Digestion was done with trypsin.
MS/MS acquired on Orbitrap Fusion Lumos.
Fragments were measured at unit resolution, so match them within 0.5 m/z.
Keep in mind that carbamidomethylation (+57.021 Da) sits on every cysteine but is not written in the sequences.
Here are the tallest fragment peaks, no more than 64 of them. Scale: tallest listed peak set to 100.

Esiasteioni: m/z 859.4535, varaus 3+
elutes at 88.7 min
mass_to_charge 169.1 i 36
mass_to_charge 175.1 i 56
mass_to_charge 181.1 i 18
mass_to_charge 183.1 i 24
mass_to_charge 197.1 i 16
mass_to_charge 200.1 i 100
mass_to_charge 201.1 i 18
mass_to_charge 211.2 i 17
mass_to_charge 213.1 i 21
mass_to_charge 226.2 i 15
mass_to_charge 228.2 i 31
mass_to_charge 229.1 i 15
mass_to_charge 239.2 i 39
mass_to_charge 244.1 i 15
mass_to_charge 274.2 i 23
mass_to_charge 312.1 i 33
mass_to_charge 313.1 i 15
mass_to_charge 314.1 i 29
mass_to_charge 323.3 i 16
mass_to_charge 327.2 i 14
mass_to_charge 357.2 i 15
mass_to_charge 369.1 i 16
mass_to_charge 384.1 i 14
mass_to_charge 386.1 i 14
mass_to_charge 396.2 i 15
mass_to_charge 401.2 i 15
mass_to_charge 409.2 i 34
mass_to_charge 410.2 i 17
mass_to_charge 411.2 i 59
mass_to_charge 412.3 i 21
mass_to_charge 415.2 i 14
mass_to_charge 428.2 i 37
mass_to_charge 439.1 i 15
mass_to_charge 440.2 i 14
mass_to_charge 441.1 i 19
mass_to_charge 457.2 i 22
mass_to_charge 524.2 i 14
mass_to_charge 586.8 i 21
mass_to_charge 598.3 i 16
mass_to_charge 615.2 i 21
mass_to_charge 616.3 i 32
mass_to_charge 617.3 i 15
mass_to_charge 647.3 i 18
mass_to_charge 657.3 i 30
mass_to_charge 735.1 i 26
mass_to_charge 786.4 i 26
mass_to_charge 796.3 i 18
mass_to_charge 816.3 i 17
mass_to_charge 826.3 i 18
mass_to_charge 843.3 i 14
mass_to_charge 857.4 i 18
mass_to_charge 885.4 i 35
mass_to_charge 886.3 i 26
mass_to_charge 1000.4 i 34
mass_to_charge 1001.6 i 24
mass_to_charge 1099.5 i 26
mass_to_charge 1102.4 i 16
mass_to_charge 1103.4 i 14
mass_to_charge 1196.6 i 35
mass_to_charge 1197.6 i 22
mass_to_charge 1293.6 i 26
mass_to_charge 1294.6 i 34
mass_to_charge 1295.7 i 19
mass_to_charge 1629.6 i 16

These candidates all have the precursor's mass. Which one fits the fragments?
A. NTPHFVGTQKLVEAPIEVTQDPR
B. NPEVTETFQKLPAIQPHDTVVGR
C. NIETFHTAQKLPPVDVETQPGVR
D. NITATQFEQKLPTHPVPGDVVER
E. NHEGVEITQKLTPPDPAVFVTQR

Best fit: C
b and y ions matched: 3 for A, 4 for B, 15 for C, 4 for D and 3 for E.

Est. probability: 0.99
Fragment matches: y1 at 175.1, y2 at 274.2, y4 at 428.2, y6 at 657.3, y7 at 786.4, y8 at 885.4, y9 at 1000.4, y10 at 1099.5, y11 at 1196.6, y12 at 1293.6, y12++ at 647.3, b2 at 228.2, b3 at 357.2, b7 at 843.3, y3-NH3 at 314.1, y4-NH3 at 411.2, b2-NH3 at 211.2, b4-NH3 at 441.1, b7-NH3 at 826.3, a2 at 200.1, y4-NH3 iso1 at 412.3, y9 iso1 at 1001.6, y11 iso1 at 1197.6